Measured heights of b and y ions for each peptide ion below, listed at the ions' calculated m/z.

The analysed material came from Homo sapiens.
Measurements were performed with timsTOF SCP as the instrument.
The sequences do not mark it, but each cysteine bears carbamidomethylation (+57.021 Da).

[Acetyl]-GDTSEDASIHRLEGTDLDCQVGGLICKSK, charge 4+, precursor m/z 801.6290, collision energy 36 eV
234.145 | 64 [y2] / 316.114 | 46 [b3] / 362.240 | 33 [y3]
403.146 | 19 [b4] / 403.234 | 71 [y7 2+] / 431.744 | 100 [y8 2+]
481.279 | 63 [y9 2+] / 522.270 | 59 [y4] / 532.189 | 55 [b5]
625.323 | 77 [y11 2+] / 635.354 | 8 [y5] / 647.216 | 21 [b6]
662.810 | 39 [b12 2+] / 718.253 | 43 [b7] / 727.331 | 67 [b13 2+]
739.379 | 46 [y13 2+] / 748.439 | 28 [y6] / 805.285 | 21 [b8]
805.460 | 30 [y7] / 806.366 | 41 [b15 2+] / 862.482 | 41 [y8]
863.879 | 52 [b16 2+] / 875.927 | 85 [y16 2+] / 961.550 | 62 [y9]
977.935 | 22 [b18 2+] / 1057.950 | 47 [b19 2+] / 1121.979 | 85 [b20 2+]

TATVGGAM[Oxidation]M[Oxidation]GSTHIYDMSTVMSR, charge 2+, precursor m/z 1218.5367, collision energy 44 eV
262.151 | 78 [y2] / 274.140 | 100 [b3] / 393.191 | 98 [y3]
492.260 | 31 [y4] / 558.288 | 33 [b7] / 593.308 | 39 [y5]
680.340 | 51 [y6] / 811.380 | 45 [y7] / 852.359 | 48 [b9]

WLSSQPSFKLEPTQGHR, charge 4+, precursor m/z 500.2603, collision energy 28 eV
312.178 | 48 [y2] / 369.199 | 58 [y3] / 474.235 | 42 [b4]
497.258 | 95 [y4] / 598.306 | 30 [y5] / 695.358 | 58 [y6]
698.870 | 100 [y12 2+] / 806.416 | 80 [y14 2+] / 824.401 | 54 [y7]
933.446 | 25 [b8] / 937.485 | 46 [y8]

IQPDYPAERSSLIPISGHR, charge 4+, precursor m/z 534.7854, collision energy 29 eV
333.688 | 46 [y6 2+] / 339.203 | 38 [b3] / 369.199 | 48 [y3]
390.230 | 40 [y7 2+] / 456.231 | 41 [y4] / 535.767 | 16 [b9 2+]
569.315 | 50 [y5] / 579.283 | 24 [b10 2+] / 611.854 | 35 [y11 2+]
666.368 | 100 [y6] / 711.894 | 53 [y13 2+] / 735.883 | 35 [b13 2+]
760.421 | 25 [y14 2+] / 779.452 | 32 [y7] / 785.383 | 5 [b7]
841.952 | 33 [y15 2+] / 884.467 | 23 [b16 2+] / 899.466 | 34 [y16 2+]
979.568 | 8 [y9]

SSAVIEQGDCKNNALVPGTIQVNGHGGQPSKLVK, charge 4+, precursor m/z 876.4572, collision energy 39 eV
246.108 | 36 [b3] / 345.177 | 86 [b4] / 359.265 | 26 [y3]
458.261 | 38 [b5] / 587.304 | 36 [b6] / 645.293 | 39 [b12 2+]
660.873 | 14 [y13 2+] / 671.445 | 24 [y6] / 702.315 | 24 [b13 2+]
715.362 | 32 [b7] / 724.902 | 36 [y14 2+] / 737.833 | 100 [b14 2+]
772.384 | 25 [b8] / 781.444 | 42 [y15 2+] / 794.375 | 61 [b15 2+]
843.909 | 37 [b16 2+] / 860.479 | 41 [y17 2+] / 887.411 | 22 [b9]
909.005 | 31 [y18 2+] / 913.547 | 30 [y9] / 958.539 | 32 [y19 2+]
1015.081 | 21 [y20 2+] / 1050.605 | 29 [y10] / 1107.621 | 16 [y22 2+]
1107.627 | 23 [y11]

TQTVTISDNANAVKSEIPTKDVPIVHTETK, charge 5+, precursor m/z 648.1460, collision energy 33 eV
230.114 | 22 [b2] / 248.160 | 39 [y2] / 308.158 | 64 [y5 2+]
331.161 | 100 [b3] / 357.693 | 54 [y6 2+] / 377.203 | 10 [y3]
414.235 | 55 [y7 2+] / 430.230 | 71 [b4] / 462.761 | 61 [y8 2+]
478.251 | 96 [y4] / 531.277 | 42 [b5] / 569.809 | 52 [y10 2+]
615.310 | 71 [y5] / 714.378 | 36 [y6] / 731.393 | 50 [b7]
732.906 | 59 [y13 2+] / 827.462 | 37 [y7] / 830.413 | 10 [b16 2+]
897.486 | 34 [y16 2+] / 924.515 | 68 [y8] / 961.533 | 72 [y17 2+]
1023.583 | 17 [y9] / 1031.500 | 33 [b10] / 1103.608 | 34 [y20 2+]
1107.566 | 68 [b21 2+] / 1138.610 | 26 [y10]

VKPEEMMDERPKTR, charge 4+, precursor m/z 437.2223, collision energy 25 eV
329.211 | 35 [y5 2+] / 393.733 | 72 [y6 2+] / 404.262 | 29 [y3]
451.246 | 100 [y7 2+] / 501.314 | 52 [y4] / 516.766 | 29 [y8 2+]
582.287 | 39 [y9 2+] / 583.309 | 20 [b5] / 646.808 | 41 [y10 2+]
657.415 | 25 [y5] / 711.329 | 33 [y11 2+] / 714.349 | 18 [b6]
759.856 | 28 [y12 2+] / 786.458 | 17 [y6]

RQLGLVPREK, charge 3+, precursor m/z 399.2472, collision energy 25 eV
285.167 | 28 [b2] / 371.235 | 81 [y6 2+] / 455.272 | 80 [b4]
456.287 | 40 [y8 2+] / 520.317 | 87 [y9 2+] / 525.314 | 50 [b9 2+]
529.309 | 91 [y4] / 568.357 | 58 [b5] / 667.425 | 100 [b6]
798.483 | 48 [y7] / 911.567 | 23 [y8]

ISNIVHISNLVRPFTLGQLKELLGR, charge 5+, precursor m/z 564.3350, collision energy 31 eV
315.166 | 43 [b3] / 358.227 | 37 [y6 2+] / 458.309 | 35 [y4]
587.351 | 100 [y5] / 664.378 | 20 [b6] / 715.446 | 8 [y6]
1013.610 | 24 [y9]

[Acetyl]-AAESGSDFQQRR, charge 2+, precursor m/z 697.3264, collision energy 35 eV
314.135 | 100 [b3] / 331.220 | 68 [y2] / 401.167 | 13 [b4]
458.188 | 57 [b5] / 459.279 | 55 [y3] / 587.337 | 46 [y4]
734.406 | 81 [y5] / 1080.518 | 51 [y9]

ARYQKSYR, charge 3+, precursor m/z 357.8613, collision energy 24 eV
228.146 | 73 [b2] / 277.158 | 100 [y4 2+] / 338.182 | 35 [y2]
425.214 | 70 [y3] / 519.267 | 11 [b4] / 553.309 | 57 [y4]
647.362 | 29 [b5]

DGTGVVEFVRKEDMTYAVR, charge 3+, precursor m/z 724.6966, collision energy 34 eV
274.103 | 48 [b3] / 331.125 | 22 [b4] / 430.193 | 46 [b5]
508.288 | 21 [y4] / 529.262 | 15 [b6] / 556.774 | 31 [y9 2+]
609.336 | 16 [y5] / 634.824 | 26 [y10 2+] / 659.344 | 17 [b12 2+]
684.359 | 44 [y11 2+] / 716.857 | 22 [b13 2+] / 740.376 | 16 [y6]
757.893 | 17 [y12 2+] / 805.373 | 24 [b8] / 822.414 | 100 [y13 2+]
855.403 | 16 [y7] / 871.948 | 33 [y14 2+] / 921.483 | 12 [y15 2+]
949.993 | 19 [y16 2+] / 984.445 | 13 [y8] / 1000.517 | 23 [y17 2+]
1029.028 | 22 [y18 2+] / 1112.541 | 7 [y9]

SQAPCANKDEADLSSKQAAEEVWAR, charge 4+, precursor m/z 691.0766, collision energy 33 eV
216.098 | 69 [b2] / 287.135 | 91 [b3] / 432.235 | 57 [y3]
531.304 | 72 [y4] / 544.218 | 41 [b5] / 594.312 | 11 [y10 2+]
660.346 | 68 [y5] / 681.344 | 58 [y12 2+] / 737.886 | 53 [y13 2+]
789.389 | 47 [y6] / 860.426 | 86 [y7] / 931.463 | 75 [y8]
972.420 | 44 [b9] / 1017.000 | 100 [y18 2+]

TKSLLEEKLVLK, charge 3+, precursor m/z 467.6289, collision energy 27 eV
230.150 | 61 [b2] / 236.678 | 72 [y4 2+] / 317.182 | 54 [b3]
359.265 | 58 [y3] / 365.247 | 65 [y6 2+] / 429.768 | 24 [y7 2+]
472.349 | 66 [y4] / 486.310 | 40 [y8 2+] / 543.350 | 11 [b5]
586.368 | 100 [y10 2+] / 600.444 | 93 [y5] / 729.487 | 77 [y6]